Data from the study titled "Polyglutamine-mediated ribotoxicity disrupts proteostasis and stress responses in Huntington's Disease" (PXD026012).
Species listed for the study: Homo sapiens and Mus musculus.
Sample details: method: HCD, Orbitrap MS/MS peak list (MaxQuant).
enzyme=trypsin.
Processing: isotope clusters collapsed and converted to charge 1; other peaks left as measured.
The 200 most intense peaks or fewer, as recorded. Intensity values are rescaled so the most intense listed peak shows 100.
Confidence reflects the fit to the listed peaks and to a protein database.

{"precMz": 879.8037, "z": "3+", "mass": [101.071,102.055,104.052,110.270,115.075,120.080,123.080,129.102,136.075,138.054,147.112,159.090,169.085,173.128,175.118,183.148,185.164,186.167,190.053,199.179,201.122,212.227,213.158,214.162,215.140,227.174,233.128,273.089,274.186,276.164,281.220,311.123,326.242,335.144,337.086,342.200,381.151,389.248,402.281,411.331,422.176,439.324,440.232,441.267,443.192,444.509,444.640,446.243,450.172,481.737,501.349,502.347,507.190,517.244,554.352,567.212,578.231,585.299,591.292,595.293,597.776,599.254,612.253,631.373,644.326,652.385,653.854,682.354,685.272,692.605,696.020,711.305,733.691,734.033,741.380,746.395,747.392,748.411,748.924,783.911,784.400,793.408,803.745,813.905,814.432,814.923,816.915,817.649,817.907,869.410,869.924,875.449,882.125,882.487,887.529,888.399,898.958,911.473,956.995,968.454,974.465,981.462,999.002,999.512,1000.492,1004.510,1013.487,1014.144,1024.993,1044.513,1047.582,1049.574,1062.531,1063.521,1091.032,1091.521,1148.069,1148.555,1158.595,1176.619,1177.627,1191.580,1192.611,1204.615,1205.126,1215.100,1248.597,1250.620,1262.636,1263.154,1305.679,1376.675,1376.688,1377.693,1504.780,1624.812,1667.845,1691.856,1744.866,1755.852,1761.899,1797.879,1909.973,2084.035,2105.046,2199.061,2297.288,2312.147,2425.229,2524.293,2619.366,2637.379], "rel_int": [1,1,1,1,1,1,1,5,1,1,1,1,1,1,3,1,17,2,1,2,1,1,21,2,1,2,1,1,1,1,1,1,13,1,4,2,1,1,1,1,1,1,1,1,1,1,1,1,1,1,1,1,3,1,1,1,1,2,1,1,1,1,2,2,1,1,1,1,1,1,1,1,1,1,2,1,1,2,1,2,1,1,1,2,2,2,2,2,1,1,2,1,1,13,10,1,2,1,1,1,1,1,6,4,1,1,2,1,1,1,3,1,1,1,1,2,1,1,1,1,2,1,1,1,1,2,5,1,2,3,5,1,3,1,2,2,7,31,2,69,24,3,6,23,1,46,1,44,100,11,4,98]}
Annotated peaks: 175.12 is y1 +R, 276.16 is y2 +T, 389.25 is y3 +I, 631.37 is y5 +IE, 746.40 is y6 +D, 1062.53 is y9 +SQT, 1191.58 is y10 +E, 1248.60 is y11 +G, 1376.69 is y12 +K, 1504.78 is y13 +K, 1667.85 is y14 +Y, 1909.97 is y16 +LE, 999.00 is y17 2+ +S, 2084.04 is y18 +S, 2199.06 is y19 +D, 2312.15 is y20 +L, 2425.23 is y21 +L, 2524.29 is y22 +V, 213.16 is b2 +IV, 326.24 is b3 +L, 439.32 is b4 +L, 554.35 is b5 +D, 1091.03 is y19-H2O 2+, 1148.07 is y20-NH3 2+, 1204.62 is y21-NH3 2+, 185.16 is a2, 411.33 is a4, 2637.38 is prec, 173.13 is int(SL-CO), 199.18 is int(LL-CO), 201.12 is int(SL), 227.17 is int(LL), 342.20 is int(LLD), 441.27 is int(VLLD), 101.07 is immonium Q, 102.06 is immonium E, 136.08 is immonium Y, 186.17 is a2 M+1, 214.16 is b2 M+1, 999.51 is y17 2+ M+1, 1205.13 is y21-NH3 2+ M+1, 1377.69 is y12 M+1
First choice: IVLLDSSLEYKKGESQTDIEITR [very strong]
Modified residues: none
Elemental formula: C115H193N29O41
Mass error: -0.6 ppm
Share of listed intensity explained: 62%
Cleavages seen: 18 of 22
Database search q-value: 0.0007
Measured neutral mass: 2636.389 Da
Order not shown by the fragments: L8-E9, S15-T17, I19-E20